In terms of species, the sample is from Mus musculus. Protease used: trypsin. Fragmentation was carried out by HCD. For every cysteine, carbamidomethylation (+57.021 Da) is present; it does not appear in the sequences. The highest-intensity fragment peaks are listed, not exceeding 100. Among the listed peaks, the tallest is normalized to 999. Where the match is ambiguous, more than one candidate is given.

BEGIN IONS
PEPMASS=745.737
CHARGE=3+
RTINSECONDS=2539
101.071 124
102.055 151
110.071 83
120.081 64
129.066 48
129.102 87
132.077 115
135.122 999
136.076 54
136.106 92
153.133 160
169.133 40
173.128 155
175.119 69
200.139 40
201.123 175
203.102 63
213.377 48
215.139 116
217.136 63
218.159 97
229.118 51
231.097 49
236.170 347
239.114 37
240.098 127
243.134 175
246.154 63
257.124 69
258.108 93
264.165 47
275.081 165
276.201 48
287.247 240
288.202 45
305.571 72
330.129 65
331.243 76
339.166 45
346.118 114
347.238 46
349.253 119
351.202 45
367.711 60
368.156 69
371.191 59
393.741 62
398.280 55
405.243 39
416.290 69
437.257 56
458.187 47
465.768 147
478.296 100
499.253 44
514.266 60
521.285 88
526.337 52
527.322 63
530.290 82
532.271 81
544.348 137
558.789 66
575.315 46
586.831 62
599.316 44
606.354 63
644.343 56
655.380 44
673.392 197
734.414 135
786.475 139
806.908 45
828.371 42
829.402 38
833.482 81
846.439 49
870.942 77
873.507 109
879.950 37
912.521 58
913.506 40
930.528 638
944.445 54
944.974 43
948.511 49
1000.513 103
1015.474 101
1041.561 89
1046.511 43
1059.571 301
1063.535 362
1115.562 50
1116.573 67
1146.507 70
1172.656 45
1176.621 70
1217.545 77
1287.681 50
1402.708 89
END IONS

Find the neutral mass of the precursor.
2234.189 Da, calculated as (m/z − 1.00728) × 3.

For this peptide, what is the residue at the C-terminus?
That is lysine (K).

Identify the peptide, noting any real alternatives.
- TK[Label:13C(6)]LEQQVDDLEGSLEQEK[Label:13C(6)]K[Label:13C(6)]	0.90

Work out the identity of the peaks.
101.071 immonium Q | 102.055 immonium E | 135.122 y1-18 | 136.106 y1-17 | 153.133 y1 | 173.128 internal SL-28 | 201.123 internal SL | 215.139 internal LE-28 | 218.159 b2-18 | 229.118 internal DL | 236.170 b2 | 240.098 internal EQ-18 | 243.134 internal LE | 257.124 internal QQ | 258.108 internal EQ | 264.165 y4-17^2+ | 287.247 y2 | 330.129 internal VDD | 331.243 b3-18 | 349.253 b3 | 367.711 b6^2+ | 371.191 internal LEQ | 393.741 y6^2+ | 398.280 y3-18 | 416.290 y3 | 437.257 y7^2+ | 458.187 internal QVDD | 465.768 y8^2+ | 478.296 b4 | 499.253 internal LEQQ | 521.285 y9-18^2+ | 526.337 y4-18 | 527.322 y4-17 | 530.290 y9^2+ | 532.271 b9^2+ | 544.348 y4 | 586.831 y10^2+ | 606.354 b5 | 644.343 y11^2+ | 655.380 y5-18 | 673.392 y5 | 734.414 b6 | 786.475 y6 | 806.908 y14-17^2+ | 833.482 b7 | 870.942 y15-17^2+ | 873.507 y7 | 912.521 y8-18 | 913.506 y8-17 | 930.528 y8 | 948.511 b8 | 1000.513 y17^2+ | 1041.561 y9-18 | 1046.511 b9-17 | 1059.571 y9 | 1063.535 b9 | 1172.656 y10 | 1176.621 b10 | 1287.681 y11 | 1402.708 y12